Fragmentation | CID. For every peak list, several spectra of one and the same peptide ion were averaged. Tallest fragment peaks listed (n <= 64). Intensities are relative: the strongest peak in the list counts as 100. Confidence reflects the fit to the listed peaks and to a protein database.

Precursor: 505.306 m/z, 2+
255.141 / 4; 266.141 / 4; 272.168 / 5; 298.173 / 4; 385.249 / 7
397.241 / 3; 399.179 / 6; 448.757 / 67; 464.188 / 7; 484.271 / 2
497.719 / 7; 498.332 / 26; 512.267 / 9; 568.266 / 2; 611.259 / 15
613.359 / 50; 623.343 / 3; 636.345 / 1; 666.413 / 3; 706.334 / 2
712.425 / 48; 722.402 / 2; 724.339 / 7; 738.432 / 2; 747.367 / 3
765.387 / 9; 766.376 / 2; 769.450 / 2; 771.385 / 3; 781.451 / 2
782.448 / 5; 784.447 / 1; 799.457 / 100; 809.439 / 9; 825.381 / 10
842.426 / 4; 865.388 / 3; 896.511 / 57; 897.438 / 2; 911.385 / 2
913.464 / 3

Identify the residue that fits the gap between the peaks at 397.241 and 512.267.
Gap of 115.026 observed, consistent with residue mass 115.027 for aspartate (D).

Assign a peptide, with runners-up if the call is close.
IPSVDIIPR (prob. 99%)

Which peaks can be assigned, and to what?
255.141 = y2-NH3 | 272.168 = y2 | 298.173 = b3 | 385.249 = y3 | 397.241 = b4 | 399.179 = internal-PSVD | 448.757 = y8^2+ | 484.271 = a5 | 498.332 = y4 | 512.267 = b5 | 613.359 = y5 | 712.425 = y6 | 738.432 = b7 | 781.451 = y7-H2O | 799.457 = y7 | 896.511 = y8